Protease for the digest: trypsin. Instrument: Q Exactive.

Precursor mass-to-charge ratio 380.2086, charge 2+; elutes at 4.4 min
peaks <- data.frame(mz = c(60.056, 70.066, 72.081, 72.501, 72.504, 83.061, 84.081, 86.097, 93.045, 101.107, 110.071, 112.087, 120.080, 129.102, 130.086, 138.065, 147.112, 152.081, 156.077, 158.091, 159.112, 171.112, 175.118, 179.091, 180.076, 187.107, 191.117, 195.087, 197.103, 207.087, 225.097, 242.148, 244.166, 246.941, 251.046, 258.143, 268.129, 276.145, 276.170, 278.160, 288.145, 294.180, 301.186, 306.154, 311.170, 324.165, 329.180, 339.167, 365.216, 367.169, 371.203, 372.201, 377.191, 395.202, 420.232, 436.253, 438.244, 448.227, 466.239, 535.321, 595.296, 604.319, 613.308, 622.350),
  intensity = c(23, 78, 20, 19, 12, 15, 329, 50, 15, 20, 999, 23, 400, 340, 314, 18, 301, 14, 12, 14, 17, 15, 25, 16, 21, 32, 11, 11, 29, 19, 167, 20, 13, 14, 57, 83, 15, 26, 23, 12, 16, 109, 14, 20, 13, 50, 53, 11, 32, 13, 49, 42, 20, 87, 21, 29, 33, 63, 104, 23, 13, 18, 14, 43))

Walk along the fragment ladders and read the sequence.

In neutral form, the 2+ precursor at m/z 380.2086 has a mass of 758.403 Da.

y-ion series, C-terminus onward, starting at 19.018 (water plus a proton):
y1 147.112: +128.094 = K
y2 294.180: +147.068 = F
y3 365.216: +71.036 = A
y4 436.253: +71.037 = A
y5 535.321: +99.068 = V
y6 622.350: +87.029 = S
Between the last y ion and the whole peptide (MH+): 137.06 = H

b ions, from the N-terminus, starting at a proton (1.007):
b2 225.097: +224.090 = possibly H + S (order not shown)
b3 324.165: +99.068 = V
b4 395.202: +71.037 = A
b5 466.239: +71.037 = A
b6 613.308: +147.069 = F
Subtracting water and the last b ion from MH+: 128.09 = K

The assignment is HSVAAFK, and calculation gives its mass as 758.408 Da.

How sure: 0.99
Peaks accounted for:
y1: 147.112
y2: 294.180
y3: 365.216
y4: 436.253
y5: 535.321
y6: 622.350
b2: 225.097
b3: 324.165
b4: 395.202
b5: 466.239
b6: 613.308
y1-H2O: 129.102
y1-NH3: 130.086
y2-H2O: 276.170
b2-H2O: 207.087
b3-H2O: 306.154
b4-H2O: 377.191
b5-H2O: 448.227
b6-H2O: 595.296
a2: 197.103
a5: 438.244
prec-H2O(2+): 371.203
int SV-CO: 159.112
int VA: 171.112
int SV: 187.107
int VAA: 242.148
int SVA: 258.143
int SVAA: 329.180
imm(V): 72.081
imm(K-NH3): 84.081
imm(K): 101.107
imm(H): 110.071
imm(F): 120.080